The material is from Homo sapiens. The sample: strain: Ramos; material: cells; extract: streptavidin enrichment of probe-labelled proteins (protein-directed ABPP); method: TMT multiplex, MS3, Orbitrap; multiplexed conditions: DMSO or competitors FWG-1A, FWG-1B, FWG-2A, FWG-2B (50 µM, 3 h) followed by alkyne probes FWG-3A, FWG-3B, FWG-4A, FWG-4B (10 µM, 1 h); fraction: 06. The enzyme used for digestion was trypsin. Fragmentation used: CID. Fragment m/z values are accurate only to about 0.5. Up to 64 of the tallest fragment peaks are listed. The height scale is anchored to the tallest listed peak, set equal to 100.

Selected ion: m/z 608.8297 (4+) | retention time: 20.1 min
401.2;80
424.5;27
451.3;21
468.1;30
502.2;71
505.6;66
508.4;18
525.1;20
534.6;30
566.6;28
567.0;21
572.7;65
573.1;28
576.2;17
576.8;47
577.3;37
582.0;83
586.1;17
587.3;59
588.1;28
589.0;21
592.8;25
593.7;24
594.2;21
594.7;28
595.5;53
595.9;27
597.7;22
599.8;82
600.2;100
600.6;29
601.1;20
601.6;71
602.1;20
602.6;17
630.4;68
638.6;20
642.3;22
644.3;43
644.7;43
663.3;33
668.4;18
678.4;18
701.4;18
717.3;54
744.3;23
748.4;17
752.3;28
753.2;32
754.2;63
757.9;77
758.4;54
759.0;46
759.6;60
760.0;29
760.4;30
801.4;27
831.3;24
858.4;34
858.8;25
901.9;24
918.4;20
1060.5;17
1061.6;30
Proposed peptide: [TMTpro]-K[TMTpro]REESYLSNSQTPER
Confidence: 0.99
Mods: a TMTpro tag on the N-terminus and a TMTpro tag on K1
Molecular formula: C91[13C]14H172N26[15N]4O35
Monoisotopic mass: 2431.2952 Da
Intensity explained: 22%
Backbone bonds with an ion: 8 of 14
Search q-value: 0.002
Source protein: HAUS augmin-like complex subunit 6 (HAUS6, Q7Z4H7)
Position in protein: 847-861
Order taken from the database: K1-S5, P13-R15
Fragment ions:
401.2;80 [y(3)]
424.5;27 [none]
451.3;21 [none]
468.1;30 [none]
502.2;71 [y(4)]
505.6;66 [none]
508.4;18 [none]
525.1;20 [none]
534.6;30 [none]
566.6;28 [none]
567.0;21 [none]
572.7;65 [none]
573.1;28 [none]
576.2;17 [none]
576.8;47 [none]
577.3;37 [none]
582.0;83 [none]
586.1;17 [none]
587.3;59 [none]
588.1;28 [none]
589.0;21 [none]
592.8;25 [none]
593.7;24 [none]
594.2;21 [none]
594.7;28 [none]
595.5;53 [none]
595.9;27 [none]
597.7;22 [y(10)²⁺]
599.8;82 [none]
600.2;100 [none]
600.6;29 [none]
601.1;20 [none]
601.6;71 [none]
602.1;20 [none]
602.6;17 [none]
630.4;68 [y(5)]
638.6;20 [none]
642.3;22 [none]
644.3;43 [none]
644.7;43 [none]
663.3;33 [none]
668.4;18 [none]
678.4;18 [none]
701.4;18 [b(6)²⁺]
717.3;54 [y(6)]
744.3;23 [none]
748.4;17 [none]
752.3;28 [none]
753.2;32 [none]
754.2;63 [none]
757.9;77 [b(7)²⁺]
758.4;54 [none]
759.0;46 [none]
759.6;60 [none]
760.0;29 [none]
760.4;30 [none]
801.4;27 [b(8)²⁺]
831.3;24 [y(7)]
858.4;34 [b(9)²⁺]
858.8;25 [none]
901.9;24 [b(10)²⁺]
918.4;20 [y(8)]
1060.5;17 [none]
1061.6;30 [none]